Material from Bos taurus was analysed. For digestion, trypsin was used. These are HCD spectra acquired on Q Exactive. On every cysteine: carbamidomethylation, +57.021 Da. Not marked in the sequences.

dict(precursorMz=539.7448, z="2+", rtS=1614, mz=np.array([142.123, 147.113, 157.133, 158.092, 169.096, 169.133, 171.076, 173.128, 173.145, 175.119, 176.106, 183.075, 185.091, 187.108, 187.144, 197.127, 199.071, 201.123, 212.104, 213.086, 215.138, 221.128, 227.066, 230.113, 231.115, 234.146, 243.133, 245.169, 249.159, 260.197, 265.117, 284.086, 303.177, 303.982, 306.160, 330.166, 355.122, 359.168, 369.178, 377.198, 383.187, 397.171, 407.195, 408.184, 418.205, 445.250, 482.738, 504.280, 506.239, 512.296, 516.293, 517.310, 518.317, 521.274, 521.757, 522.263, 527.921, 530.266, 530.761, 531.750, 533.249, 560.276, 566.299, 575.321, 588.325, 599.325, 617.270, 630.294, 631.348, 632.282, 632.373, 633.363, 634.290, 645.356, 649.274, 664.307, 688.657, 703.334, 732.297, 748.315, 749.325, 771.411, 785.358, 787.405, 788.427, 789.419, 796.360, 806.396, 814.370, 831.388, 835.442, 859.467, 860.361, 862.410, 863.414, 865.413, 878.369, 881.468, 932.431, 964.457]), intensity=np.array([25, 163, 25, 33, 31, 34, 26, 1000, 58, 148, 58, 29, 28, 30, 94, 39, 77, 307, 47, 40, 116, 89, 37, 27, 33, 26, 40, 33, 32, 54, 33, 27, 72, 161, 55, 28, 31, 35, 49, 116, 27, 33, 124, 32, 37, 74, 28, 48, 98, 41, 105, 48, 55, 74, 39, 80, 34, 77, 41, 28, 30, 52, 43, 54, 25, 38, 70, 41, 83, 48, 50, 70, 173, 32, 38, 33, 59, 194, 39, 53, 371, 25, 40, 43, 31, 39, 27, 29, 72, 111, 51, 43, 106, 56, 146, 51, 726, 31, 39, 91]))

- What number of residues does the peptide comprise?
  Number of residues: 9.

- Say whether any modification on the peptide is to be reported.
  No, none to report.

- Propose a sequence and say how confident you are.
  SLEDQEAMR
Posterior probability: 99%

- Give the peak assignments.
  158.092 → y1-NH3
173.128 → a2
175.119 → y1
201.123 → b2
215.138 → int(LE-CO)
243.133 → int(LE)
306.160 → y2
330.166 → b3
377.198 → y3
506.239 → y4
617.270 → y5-NH3
732.297 → y6-NH3
749.325 → y6
860.361 → y7-H2O
878.369 → y7

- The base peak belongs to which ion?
  Ion: a2. m/z: 173.128. Corresponds to the first 2 residues (SL), charge 1+, minus CO.